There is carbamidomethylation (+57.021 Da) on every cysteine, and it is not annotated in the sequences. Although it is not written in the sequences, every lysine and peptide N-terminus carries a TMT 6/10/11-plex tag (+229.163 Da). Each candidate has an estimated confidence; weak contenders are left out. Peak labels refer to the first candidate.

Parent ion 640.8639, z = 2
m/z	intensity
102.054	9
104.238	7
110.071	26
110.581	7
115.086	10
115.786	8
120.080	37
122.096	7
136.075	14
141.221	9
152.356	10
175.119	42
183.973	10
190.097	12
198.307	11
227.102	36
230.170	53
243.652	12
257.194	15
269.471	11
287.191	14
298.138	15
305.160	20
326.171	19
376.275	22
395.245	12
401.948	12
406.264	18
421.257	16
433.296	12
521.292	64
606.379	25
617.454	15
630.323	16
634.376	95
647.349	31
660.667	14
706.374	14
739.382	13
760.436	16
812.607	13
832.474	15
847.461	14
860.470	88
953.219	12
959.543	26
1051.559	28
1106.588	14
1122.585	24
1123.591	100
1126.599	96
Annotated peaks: 175.119 -> y1 +R | 421.257 -> y3 +VF | 647.349 -> y5 +PE | 760.436 -> y6 +I | 847.461 -> y7 +S | 287.191 -> b1 +G | 521.292 -> b3 +FS | 634.376 -> b4 +I | 860.470 -> b6 +PE | 959.543 -> b7 +V | 305.160 -> y2-NH3 | 630.323 -> y5-NH3 | 406.264 -> a2 | 606.379 -> a4 | 832.474 -> a6 | 227.102 -> internal PE | 326.171 -> internal PEV | 102.054 -> E immonium | 120.080 -> F immonium | 230.170 -> whole tag
Possible peptides:
#1 GFSIPEVFR	firm
Modified residues: only the fixed ones | Monoisotopic mass: 1279.7128 Da | Error: +0.4 ppm | Matched intensity: 53% | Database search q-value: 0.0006 | Protein match: Chloride intracellular channel protein (CLIC1, A0ABI7Y7D5) | Residues the ladder does not order: P5-E6

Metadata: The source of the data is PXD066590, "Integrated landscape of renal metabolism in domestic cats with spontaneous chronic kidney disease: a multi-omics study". The origin of the sample is Felis catus. Sample details: material: kidney medulla. The proteins were cleaved with trypsin. Instrument | Orbitrap Fusion Lumos.